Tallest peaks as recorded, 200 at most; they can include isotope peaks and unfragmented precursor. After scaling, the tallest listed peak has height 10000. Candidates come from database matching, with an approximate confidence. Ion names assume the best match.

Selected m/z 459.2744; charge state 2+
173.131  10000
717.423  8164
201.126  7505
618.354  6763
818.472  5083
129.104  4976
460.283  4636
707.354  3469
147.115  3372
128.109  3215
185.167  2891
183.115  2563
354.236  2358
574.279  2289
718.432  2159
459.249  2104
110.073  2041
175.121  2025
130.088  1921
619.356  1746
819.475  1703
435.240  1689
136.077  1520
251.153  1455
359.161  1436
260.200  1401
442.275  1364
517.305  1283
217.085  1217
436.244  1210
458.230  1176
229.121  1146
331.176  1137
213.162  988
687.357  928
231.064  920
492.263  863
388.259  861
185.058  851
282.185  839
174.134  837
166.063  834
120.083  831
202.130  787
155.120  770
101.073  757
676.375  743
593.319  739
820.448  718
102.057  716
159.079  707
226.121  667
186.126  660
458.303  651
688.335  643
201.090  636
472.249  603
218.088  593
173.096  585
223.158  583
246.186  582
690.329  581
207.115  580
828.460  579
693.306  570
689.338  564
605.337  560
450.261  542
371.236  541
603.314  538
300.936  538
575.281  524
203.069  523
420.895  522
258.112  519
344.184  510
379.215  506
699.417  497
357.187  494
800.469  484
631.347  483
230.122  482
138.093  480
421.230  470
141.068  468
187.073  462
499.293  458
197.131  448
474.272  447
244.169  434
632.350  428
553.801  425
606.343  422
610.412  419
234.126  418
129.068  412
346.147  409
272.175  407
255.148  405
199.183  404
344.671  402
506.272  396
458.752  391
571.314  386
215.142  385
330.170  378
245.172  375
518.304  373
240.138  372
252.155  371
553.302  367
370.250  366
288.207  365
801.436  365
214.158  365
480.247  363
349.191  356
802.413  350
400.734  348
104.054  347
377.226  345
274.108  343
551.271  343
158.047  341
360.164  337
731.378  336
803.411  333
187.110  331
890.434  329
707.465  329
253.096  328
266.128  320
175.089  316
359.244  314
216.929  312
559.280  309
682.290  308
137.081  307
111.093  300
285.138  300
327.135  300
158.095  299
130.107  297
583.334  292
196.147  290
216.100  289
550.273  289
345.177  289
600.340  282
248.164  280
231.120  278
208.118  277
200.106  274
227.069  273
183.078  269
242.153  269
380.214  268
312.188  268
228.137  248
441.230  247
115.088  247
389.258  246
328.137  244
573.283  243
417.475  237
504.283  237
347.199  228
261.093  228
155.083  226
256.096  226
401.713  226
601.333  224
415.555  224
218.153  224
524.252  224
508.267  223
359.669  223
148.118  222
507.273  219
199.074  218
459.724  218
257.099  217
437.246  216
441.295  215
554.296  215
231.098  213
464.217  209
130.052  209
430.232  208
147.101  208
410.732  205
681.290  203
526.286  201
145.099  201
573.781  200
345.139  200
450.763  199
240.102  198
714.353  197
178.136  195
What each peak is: 101.073 (immonium Q); 102.057 (immonium E); 129.104 (y1-H2O); 130.088 (y1-NH3); 130.107 (y1-H2O+i); 147.115 (y1); 148.118 (y1+i); 173.131 (a2); 174.134 (a2+i); 183.115 (b2-H2O); 201.126 (b2); 202.130 (b2+i); 214.158 (internal QI-CO); 231.098 (internal TE); 240.102 (internal EQ-H2O); 242.153 (internal QI); 258.112 (internal EQ); 260.200 (y2); 282.185 (b3-H2O); 330.170 (internal VTE); 359.161 (internal TEQ); 360.164 (internal TEQ+i); 370.250 (y3-H2O); 371.236 (y3-NH3); 388.259 (y3); 400.734 (y7-H2O²⁺); 458.230 (internal VTEQ); 472.249 (internal TEQI); 499.293 (y4-H2O); 517.305 (y4); 518.304 (y4+i); 600.340 (y5-H2O); 618.354 (y5); 619.356 (y5+i); 699.417 (y6-H2O); 717.423 (y6); 718.432 (y6+i); 800.469 (y7-H2O); 818.472 (y7); 819.475 (y7+i)
Putative peptide: VTVTEQIK
Assignment confidence: 0.99
Mods: none
Calculated monoisotopic mass: 916.5229 Da
Precursor mass error: +12.3 ppm
Matched intensity: 44%
Protein: Alpha-galactosidase (KII88_02205, A0AB35FY71)
Location: 620-627
Measured neutral mass: 916.534 Da
Apparently also in the isolation window: VLNTGYPR, 2+, precursor 460.26. Ions: 175.121 (y1); 213.162 (b2); 272.175 (y2); 435.240 (y3); 492.263 (y4); 707.354 (y6); 820.448 (y7)

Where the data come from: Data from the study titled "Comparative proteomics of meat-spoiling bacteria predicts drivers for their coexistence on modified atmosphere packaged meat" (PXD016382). Experimental condition: material: bacterial cells; medium: meat simulation medium; time: exponential growth phase. Proteins were digested with trypsin. MS instrument: Q Exactive HF-X | fragmentation: HCD.